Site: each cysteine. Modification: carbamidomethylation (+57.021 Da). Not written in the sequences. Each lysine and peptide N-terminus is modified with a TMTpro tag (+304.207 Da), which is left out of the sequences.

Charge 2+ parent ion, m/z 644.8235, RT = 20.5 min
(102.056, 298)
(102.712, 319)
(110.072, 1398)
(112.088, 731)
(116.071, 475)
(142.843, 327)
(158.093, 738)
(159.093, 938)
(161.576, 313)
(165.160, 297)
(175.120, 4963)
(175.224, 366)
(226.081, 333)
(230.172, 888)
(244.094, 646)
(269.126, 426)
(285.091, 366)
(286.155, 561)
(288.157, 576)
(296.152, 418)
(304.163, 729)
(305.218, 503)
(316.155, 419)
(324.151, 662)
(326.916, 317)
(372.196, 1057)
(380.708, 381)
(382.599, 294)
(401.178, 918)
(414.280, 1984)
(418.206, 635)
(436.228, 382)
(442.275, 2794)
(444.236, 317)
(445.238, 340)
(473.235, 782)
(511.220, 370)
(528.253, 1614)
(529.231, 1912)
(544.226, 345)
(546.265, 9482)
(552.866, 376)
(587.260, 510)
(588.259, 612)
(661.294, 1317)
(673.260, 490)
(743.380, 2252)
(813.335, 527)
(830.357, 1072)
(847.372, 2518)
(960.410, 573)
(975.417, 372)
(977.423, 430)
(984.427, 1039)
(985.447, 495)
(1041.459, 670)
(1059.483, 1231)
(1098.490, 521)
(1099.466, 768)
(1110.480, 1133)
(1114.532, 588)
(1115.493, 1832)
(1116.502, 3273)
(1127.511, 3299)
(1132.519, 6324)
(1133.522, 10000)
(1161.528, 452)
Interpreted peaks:
mz,ion
102.056,immonium E
110.072,immonium H
112.088,immonium R-NH3
158.093,y1-NH3
159.093,immonium W
175.120,y1
244.094,int DQ
286.155,y2-H2O
304.163,y2
305.218,whole tag
401.178,y3-NH3
414.280,a1
418.206,y3
436.228,b4(2+)
442.275,b1
528.253,y4-H2O
546.265,y4
661.294,y5
743.380,b3
847.372,y6
1114.532,b6
Candidate sequences:
1. HWDQNER: secure
Chemical formula: C49[13C]7H82N16[15N]2O17
Precursor mass error: +3.4 ppm
Intensity explained: 43%
Cleavages seen: 6 of 6
Source protein: Amino acid transporter heavy chain SLC3A2 (Slc3a2, P10852)
Residues: 449-455
Taxon: Mus musculus
Observed mass: 1287.632 Da

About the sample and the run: The analysed material came from Mus musculus. The sample: material: medial prefrontal cortex. Proteolysis: trypsin. Tandem mass spectra were obtained on Orbitrap Fusion Lumos.